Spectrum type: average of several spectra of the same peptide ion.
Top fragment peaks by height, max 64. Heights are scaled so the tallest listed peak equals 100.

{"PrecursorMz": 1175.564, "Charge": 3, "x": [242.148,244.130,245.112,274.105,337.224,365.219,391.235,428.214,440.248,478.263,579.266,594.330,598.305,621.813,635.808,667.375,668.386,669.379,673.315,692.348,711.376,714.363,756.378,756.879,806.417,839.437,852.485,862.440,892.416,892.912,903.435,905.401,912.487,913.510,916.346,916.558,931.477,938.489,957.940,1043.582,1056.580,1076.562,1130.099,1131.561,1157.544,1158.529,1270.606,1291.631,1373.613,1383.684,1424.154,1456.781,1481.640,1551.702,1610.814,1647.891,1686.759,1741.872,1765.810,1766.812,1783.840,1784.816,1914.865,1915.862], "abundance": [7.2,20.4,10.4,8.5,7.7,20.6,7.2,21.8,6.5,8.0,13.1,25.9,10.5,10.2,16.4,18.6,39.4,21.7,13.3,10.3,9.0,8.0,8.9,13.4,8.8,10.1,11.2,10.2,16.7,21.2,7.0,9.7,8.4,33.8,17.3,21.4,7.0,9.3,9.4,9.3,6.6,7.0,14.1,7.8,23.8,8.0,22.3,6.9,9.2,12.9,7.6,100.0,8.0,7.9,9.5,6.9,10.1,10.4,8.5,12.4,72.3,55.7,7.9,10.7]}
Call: TGDVDGKPAAGGMLLQVMPAQNAQQDDFDHLATL - 90%
Formula: C150H238N42O52S2
Calculated monoisotopic mass: 3523.6712 Da
Cleavages seen: 11 of 33
Source protein: 33 kDa chaperonin (hslO, P0A6Y5)
Protein positions: 158-191
Species: Escherichia coli
Fragment assignments: 274.105 = b3; 579.266 = b13++; 635.808 = b14++; 673.315 = b7; 692.348 = b15++; 756.378 = b16++; 756.879 = b16++ 13C; 862.440 = b18-H2O++; 892.416 = y16++; 892.912 = y16++ 13C; 931.477 = y8; 957.940 = y17++; 1076.562 = b22++; 1157.544 = b13; 1158.529 = b13 13C; 1270.606 = b14; 1373.613 = y12; 1383.684 = b15; 1610.814 = b17; 1686.759 = y15; 1741.872 = b18; 1765.810 = y16-H2O; 1766.812 = y16-NH3; 1783.840 = y16; 1784.816 = y16 13C; 1914.865 = y17; 1915.862 = y17 13C

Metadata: Source organism: Escherichia coli. MS/MS fragmentation: HCD.